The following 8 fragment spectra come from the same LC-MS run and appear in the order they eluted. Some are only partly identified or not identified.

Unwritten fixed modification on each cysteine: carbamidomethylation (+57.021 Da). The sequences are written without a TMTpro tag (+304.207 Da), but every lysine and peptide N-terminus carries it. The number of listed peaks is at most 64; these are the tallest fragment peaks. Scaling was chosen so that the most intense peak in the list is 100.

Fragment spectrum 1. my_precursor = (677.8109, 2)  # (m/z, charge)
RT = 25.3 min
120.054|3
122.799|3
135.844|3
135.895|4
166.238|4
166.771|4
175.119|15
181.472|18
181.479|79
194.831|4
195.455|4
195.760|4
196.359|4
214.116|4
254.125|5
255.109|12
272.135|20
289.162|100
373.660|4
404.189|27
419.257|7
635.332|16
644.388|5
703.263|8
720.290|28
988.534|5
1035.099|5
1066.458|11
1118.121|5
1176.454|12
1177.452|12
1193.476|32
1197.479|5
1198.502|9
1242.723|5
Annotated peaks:
| m/z | ion |
|---|---|
| 175.12 | y1 +R |
| 289.16 | y2 +N |
| 404.19 | y3 +D |
| 720.29 | y6 +NSD |
| 419.26 | b1 +N |
| 635.33 | b3 +TD |
| 1066.46 | b7 |
| 272.14 | y2-NH3 |
| 703.26 | y6-NH3 |
Peptide: NTDNSDDNR [fair]
Precursor neutral mass: 1353.607 Da

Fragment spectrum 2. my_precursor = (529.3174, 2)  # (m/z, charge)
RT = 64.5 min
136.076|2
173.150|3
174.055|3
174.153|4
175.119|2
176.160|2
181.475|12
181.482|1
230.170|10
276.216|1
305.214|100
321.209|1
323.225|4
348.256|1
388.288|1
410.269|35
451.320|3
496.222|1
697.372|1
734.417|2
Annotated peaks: nothing assigned
Peptide: none found
Precursor neutral mass: 1056.620 Da

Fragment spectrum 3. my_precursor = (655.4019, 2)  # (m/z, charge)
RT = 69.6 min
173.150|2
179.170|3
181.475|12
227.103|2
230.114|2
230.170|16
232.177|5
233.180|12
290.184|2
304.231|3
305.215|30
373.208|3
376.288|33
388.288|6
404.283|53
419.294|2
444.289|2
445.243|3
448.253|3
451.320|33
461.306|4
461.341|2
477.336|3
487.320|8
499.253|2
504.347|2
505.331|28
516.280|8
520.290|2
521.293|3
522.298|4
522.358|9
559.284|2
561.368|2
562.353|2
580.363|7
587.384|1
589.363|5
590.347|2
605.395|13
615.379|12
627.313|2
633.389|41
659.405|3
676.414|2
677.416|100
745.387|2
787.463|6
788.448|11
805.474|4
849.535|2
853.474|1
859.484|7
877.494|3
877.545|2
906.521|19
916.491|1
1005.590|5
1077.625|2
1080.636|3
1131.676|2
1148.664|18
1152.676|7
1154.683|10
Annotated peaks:
| m/z | ion |
|---|---|
| 451.32 | y1 +K |
| 580.36 | y2 +E |
| 677.42 | y3 +P |
| 805.47 | y5 +GA |
| 505.33 | b2 +IS |
| 562.35 | b3 +G |
| 633.39 | b4 +A |
| 859.48 | b6 +PE |
| 659.41 | y3-H2O |
| 787.46 | y5-H2O |
| 788.45 | y5-NH3 |
| 487.32 | b2-H2O |
| 615.38 | b4-H2O |
| 477.34 | a2 |
| 605.40 | a4 |
| 227.10 | internal PE |
| 305.22 | whole tag |
Peptide: ISGAPEK [tentative]
Precursor neutral mass: 1308.789 Da

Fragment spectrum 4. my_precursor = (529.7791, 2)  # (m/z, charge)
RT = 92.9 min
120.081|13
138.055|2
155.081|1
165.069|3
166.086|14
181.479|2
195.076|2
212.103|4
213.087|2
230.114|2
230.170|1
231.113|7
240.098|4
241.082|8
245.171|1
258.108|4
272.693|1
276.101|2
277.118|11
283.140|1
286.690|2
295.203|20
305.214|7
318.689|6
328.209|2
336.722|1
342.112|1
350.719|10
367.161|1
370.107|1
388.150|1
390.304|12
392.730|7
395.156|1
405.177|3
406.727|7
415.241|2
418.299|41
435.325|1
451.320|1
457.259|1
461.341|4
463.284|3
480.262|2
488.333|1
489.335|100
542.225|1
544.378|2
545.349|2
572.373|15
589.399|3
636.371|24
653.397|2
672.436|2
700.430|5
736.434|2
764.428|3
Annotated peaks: nothing assigned
Peptide: no reliable match
Precursor neutral mass: 1057.544 Da

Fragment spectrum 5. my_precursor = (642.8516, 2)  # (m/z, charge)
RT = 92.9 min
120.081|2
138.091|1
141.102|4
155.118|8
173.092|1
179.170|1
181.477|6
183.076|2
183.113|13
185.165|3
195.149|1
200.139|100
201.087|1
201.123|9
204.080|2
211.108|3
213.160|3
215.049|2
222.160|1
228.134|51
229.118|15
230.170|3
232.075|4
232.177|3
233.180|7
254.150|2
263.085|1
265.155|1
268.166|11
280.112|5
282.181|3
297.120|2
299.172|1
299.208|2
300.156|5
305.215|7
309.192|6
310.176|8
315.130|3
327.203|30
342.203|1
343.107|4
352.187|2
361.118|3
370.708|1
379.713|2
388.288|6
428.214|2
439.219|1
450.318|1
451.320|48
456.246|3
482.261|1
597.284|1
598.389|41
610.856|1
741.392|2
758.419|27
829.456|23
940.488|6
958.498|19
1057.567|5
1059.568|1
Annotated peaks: nothing assigned
Peptide: unassigned
Precursor neutral mass: 1283.689 Da

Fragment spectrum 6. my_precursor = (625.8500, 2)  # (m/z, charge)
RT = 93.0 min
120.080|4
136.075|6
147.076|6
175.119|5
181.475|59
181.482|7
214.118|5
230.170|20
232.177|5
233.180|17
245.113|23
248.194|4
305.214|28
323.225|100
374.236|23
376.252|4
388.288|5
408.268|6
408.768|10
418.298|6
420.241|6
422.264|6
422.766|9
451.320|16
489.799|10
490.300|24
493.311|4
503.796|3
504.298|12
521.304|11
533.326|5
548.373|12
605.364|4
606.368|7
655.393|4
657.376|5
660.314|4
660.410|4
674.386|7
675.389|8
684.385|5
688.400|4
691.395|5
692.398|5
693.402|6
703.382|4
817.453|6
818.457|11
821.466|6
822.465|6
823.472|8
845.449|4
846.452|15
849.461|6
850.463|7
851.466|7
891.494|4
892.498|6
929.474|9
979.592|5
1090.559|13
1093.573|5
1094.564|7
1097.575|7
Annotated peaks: nothing assigned
Peptide: not identified
Precursor neutral mass: 1249.685 Da

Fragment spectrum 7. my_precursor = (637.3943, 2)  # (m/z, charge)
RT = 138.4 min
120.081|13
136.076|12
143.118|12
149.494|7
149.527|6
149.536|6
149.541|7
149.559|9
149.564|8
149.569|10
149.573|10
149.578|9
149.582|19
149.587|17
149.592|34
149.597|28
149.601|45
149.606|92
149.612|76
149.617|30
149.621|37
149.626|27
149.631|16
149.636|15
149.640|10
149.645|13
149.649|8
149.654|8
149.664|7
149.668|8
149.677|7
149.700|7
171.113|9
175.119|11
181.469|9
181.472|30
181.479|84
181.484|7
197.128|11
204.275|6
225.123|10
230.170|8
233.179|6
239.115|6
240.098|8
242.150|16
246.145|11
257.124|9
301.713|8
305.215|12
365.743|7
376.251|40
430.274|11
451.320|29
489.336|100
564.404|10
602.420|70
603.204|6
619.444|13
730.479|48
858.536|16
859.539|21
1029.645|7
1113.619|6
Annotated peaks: nothing assigned
Peptide: unassigned
Precursor neutral mass: 1272.774 Da

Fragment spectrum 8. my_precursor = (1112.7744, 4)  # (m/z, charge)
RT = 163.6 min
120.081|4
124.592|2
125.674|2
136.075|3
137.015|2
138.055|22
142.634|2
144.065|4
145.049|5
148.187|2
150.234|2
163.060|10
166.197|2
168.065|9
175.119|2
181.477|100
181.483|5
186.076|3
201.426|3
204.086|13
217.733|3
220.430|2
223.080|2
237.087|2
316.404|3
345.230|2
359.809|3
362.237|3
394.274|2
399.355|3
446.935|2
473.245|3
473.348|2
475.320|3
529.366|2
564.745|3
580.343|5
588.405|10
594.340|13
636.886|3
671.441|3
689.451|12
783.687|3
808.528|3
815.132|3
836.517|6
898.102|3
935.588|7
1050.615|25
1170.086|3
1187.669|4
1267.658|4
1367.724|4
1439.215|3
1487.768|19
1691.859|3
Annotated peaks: nothing assigned
Peptide: no confident match
Precursor neutral mass: 4447.068 Da

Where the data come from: The study's record names Homo sapiens and Mus musculus. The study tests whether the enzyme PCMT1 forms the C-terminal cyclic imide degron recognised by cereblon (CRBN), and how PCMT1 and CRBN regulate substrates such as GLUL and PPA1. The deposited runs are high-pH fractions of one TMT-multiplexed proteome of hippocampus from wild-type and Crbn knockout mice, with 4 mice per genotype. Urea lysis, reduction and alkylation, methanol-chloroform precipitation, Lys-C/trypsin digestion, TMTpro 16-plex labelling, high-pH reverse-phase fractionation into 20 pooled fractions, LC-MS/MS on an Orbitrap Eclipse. The proteins were cleaved with trypsin. Precursors were fragmented using HCD; instrument: Orbitrap Eclipse.